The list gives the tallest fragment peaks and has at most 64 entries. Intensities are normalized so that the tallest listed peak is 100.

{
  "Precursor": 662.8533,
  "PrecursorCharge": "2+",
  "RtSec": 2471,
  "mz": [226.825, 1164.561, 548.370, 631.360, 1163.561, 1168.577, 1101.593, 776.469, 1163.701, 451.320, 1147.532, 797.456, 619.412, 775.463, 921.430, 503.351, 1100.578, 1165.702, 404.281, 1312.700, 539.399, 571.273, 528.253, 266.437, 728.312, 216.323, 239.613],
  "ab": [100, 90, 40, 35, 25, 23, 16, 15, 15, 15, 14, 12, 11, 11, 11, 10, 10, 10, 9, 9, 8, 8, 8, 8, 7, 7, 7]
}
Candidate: [+304.2071]-VVYMHSER
Chance of being right: 90%
Alternative assignments: none close
Mods: a TMTpro tag on the N-terminus
Elemental formula: C52[13C]7H94N14[15N]2O16S
Calculated mass: 1323.6930 Da
Matched intensity: 9%
Backbone bonds with an ion: 3 of 7
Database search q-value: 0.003
Neutral mass: 1323.692 Da
Order taken from the database: Y3-M4, H5-R8
Peak annotations:
404.281,b1
503.351,b2
528.253,y4
797.456,b4
921.430,y7

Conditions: The sample was digested using trypsin. Instrument for these spectra: Orbitrap Fusion Lumos.